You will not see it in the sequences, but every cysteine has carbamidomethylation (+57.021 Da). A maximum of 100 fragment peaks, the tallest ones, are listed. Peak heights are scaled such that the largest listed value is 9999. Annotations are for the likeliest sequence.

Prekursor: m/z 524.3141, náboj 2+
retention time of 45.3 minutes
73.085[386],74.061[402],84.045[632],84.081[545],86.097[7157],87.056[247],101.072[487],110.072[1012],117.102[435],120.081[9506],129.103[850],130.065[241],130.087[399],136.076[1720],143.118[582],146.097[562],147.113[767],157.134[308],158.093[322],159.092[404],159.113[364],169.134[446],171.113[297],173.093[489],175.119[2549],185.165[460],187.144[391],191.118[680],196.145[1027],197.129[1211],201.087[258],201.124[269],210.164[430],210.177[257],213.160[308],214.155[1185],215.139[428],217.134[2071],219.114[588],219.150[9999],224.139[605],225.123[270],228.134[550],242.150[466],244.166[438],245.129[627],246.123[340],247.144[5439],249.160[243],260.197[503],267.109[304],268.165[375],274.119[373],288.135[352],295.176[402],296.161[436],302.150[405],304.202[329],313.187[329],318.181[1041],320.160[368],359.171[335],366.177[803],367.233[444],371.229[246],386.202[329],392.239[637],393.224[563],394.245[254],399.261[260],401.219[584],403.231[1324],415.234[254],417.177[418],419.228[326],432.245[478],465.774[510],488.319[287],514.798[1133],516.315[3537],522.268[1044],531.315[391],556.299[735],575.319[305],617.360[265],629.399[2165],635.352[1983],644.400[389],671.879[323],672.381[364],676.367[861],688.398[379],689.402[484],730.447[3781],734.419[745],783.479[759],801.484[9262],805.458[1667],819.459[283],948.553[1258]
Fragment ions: 74.061 -> imm T, 84.045 -> imm E-H2O, 86.097 -> imm L/I, 120.081 -> imm F, 158.093 -> y1-NH3, 173.093 -> int(AT), 175.119 -> y1, 185.165 -> int(LV-CO), 187.144 -> int(TI-CO), 191.118 -> int(FA-CO), 197.129 -> int(TI-H2O), 213.160 -> int(LV), 215.139 -> int(TI), 219.114 -> int(FA), 219.150 -> a2, 247.144 -> b2, 302.150 -> int(FAT-H2O), 318.181 -> b3, 320.160 -> int(FAT), 386.202 -> y3-NH3, 392.239 -> y7-H2O^2+, 399.261 -> int(ATIL), 401.219 -> b4-H2O, 403.231 -> y3, 419.228 -> b4, 465.774 -> y8-H2O^2+, 516.315 -> y4, 629.399 -> y5, 730.447 -> y6, 783.479 -> y7-H2O, 801.484 -> y7, 948.553 -> y8
Best candidate: VFATILVER
Posterior probability: 0.99
Could also be: -
Modified residues: none | Theoretical neutral mass: 1046.6124 Da | Error: +1.2 ppm | Explained intensity: 64% | Bond coverage: 7 of 8 | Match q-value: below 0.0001 | From protein: GTPase Era (era, Q0K8N4) | Protein positions: 245-253 | Measured neutral mass: 1046.614 Da | Order not shown by the fragments: V7-E8

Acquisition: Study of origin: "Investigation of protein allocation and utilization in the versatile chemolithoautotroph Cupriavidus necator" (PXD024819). The analysed material came from Cupriavidus necator H16. The sample: strain: H16 (DSM 428); genome: GCA_000009285.2; material: whole cells; setting: chemostat steady state; medium: minimal medium, ammonium limitation (fructose carbon source); dilution rate: 0.25 per hour. The proteins had been digested by trypsin. Instrument: Q Exactive HF; fragmentation: HCD.